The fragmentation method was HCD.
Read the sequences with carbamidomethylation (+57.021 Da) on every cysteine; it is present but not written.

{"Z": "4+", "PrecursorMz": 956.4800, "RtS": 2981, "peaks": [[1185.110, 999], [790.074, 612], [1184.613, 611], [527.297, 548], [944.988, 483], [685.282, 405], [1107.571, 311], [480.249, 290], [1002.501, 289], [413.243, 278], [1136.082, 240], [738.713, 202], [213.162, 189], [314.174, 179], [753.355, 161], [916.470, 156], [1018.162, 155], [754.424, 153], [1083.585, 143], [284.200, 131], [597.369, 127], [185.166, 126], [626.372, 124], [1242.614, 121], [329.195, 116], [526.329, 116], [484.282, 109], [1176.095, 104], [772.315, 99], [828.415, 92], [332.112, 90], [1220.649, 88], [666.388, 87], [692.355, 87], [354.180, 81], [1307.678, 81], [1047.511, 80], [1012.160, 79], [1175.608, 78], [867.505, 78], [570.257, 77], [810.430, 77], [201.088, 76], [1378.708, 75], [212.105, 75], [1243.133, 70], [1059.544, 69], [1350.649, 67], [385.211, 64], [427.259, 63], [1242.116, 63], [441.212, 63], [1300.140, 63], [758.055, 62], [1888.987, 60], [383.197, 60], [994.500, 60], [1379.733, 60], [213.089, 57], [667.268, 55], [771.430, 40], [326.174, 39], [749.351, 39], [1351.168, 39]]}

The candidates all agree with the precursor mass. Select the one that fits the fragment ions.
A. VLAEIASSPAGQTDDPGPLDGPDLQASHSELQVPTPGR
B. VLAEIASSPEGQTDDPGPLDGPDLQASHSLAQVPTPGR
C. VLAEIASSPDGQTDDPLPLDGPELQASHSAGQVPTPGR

Pick A, VLAEIASSPAGQTDDPGPLDGPDLQASHSELQVPTPGR.

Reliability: 99%
Marked peaks: 1185.110 -> y23++ isotope; 790.074 -> y23+++; 1184.613 -> y23++; 527.297 -> y5; 944.988 -> y18++; 1107.571 -> y21++; 480.249 -> internal-PGPLD; 1002.501 -> y19++; 413.243 -> b4; 1136.082 -> y22++; 738.713 -> y21+++; 213.162 -> b2; 314.174 -> internal-LAE; 916.470 -> y17++; 1018.162 -> y30+++; 754.424 -> y7; 1083.585 -> y10; 284.200 -> b3; 597.369 -> b6; 185.166 -> a2; 626.372 -> y6; 1242.614 -> y24++ isotope; 329.195 -> y3; 526.329 -> b5; 1176.095 -> y23-NH3++; 828.415 -> y24+++; 332.112 -> internal-TDD; 1220.649 -> y11; 666.388 -> b7-H2O; 354.180 -> internal-PAGQ; 1307.678 -> y12; 1175.608 -> y23-H2O++; 867.505 -> y8; 570.257 -> internal-PAGQTD; 810.430 -> y15++; 201.088 -> internal-AE; 1378.708 -> y13; 385.211 -> internal-AEIA; 427.259 -> internal-LAEI; 1242.116 -> y24++; 1888.987 -> y18; 383.197 -> internal-GPLD; 213.089 -> internal-DP; 771.430 -> b8; 326.174 -> internal-PLD